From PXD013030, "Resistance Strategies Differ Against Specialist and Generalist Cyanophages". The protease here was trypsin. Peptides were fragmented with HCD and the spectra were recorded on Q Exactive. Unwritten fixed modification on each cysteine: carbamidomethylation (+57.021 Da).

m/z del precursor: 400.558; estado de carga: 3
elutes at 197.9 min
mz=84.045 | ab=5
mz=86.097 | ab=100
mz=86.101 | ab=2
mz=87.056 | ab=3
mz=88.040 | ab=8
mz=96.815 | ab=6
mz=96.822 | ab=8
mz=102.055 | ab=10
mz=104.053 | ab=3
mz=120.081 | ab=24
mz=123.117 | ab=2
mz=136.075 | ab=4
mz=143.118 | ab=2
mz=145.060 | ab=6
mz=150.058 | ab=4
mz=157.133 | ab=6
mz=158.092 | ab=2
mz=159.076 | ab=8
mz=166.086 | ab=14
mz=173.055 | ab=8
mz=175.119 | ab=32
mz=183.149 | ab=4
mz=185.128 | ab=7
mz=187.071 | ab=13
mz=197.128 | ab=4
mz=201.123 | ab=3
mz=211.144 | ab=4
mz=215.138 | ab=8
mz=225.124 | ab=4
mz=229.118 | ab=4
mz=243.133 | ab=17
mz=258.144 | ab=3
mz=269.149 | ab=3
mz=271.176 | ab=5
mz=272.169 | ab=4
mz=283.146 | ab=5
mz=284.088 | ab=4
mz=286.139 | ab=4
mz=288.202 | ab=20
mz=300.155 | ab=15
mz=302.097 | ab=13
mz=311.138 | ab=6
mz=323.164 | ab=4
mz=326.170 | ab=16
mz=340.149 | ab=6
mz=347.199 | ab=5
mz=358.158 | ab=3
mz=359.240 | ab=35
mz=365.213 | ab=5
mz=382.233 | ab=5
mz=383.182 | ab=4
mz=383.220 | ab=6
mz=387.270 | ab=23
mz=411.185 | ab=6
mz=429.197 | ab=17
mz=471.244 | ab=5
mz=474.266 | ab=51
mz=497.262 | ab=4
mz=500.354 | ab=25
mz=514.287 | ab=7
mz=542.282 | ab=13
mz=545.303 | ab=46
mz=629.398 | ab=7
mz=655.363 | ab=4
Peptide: LELDALADALR - high
Mods: none
Formula: C52H90N14O18
Calculated monoisotopic mass: 1198.6558 Da
Matched intensity: 66%
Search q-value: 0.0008
Observed mass: 1198.652 Da
Order not fixed by the main ion series: L1-E2, L3-D4
Annotation: immonium L/I at 86.097 | y4 at 474.266 | y5 at 545.303 | y3 at 359.240 | y1 at 175.119 | y2 at 288.202 | internal-ELDA at 429.197 | b2 at 243.133 | internal-LDA at 300.155 | internal-DA at 187.071 | b5 at 542.282 | immonium E at 102.055 | internal-DA-CO at 159.076 | a2 at 215.138 | immonium D at 88.040 | a5 at 514.287 | internal-AL at 185.128 | internal-ELD-H2O at 340.149 | internal-AL-CO at 157.133 | y7^2 at 365.213 | immonium E-H2O at 84.045 | b4 at 471.244 | y2-NH3 at 271.176 | internal-LD at 229.118 | b6 at 655.363 | b2-H2O at 225.124 | internal-ELD at 358.158 | internal-LD-CO at 201.123 | y1-NH3 at 158.092